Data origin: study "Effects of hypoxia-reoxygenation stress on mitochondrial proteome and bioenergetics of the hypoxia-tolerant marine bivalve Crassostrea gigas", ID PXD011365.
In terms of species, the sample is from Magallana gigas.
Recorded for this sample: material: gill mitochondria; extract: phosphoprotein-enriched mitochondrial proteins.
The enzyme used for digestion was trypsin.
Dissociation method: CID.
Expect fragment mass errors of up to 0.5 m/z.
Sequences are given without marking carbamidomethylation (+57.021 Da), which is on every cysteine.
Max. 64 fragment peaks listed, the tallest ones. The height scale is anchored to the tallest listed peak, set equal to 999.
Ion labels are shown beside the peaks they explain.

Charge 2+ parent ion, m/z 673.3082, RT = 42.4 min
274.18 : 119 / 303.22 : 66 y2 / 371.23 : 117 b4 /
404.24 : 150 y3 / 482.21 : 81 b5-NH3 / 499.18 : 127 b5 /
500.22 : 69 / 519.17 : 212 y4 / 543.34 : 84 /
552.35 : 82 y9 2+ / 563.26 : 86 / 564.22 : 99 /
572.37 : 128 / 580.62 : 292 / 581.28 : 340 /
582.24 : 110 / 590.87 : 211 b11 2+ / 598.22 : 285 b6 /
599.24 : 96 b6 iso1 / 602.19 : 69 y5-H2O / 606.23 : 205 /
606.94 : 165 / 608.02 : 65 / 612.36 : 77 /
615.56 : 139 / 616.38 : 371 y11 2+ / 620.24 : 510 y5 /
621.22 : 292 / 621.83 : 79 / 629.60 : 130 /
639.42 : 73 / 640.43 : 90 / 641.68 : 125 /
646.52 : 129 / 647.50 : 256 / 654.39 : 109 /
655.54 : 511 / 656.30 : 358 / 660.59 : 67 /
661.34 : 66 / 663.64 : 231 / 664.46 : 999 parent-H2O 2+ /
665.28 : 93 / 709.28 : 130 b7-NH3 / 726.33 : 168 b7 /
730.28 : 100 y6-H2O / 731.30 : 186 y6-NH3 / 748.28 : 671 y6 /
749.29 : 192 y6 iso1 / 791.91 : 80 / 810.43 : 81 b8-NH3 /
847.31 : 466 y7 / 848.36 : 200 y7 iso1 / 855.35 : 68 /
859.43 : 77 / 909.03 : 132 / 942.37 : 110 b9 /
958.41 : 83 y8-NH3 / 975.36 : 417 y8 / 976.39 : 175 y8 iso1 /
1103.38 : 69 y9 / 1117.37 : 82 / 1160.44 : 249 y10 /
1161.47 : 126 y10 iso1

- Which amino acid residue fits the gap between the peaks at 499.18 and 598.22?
  Taking the difference yields 99.04, in agreement with valine (V), residue mass 99.07.

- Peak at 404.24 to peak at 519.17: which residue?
  Peak-to-peak difference 114.93; matches aspartate (D), residue mass 115.03.

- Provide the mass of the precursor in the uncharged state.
  Evaluating 2 × (m/z − 1.00728) gives 1344.602 Da.

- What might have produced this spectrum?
  NAGQQVQTDTHF 99%

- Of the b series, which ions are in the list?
  b4, b5, b6, b7, b9 and b11.

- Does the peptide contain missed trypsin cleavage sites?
  None.

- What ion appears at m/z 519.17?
  The peak at m/z 519.17 comes from y4, that is, the last 4 residues (DTHF), charge 1+.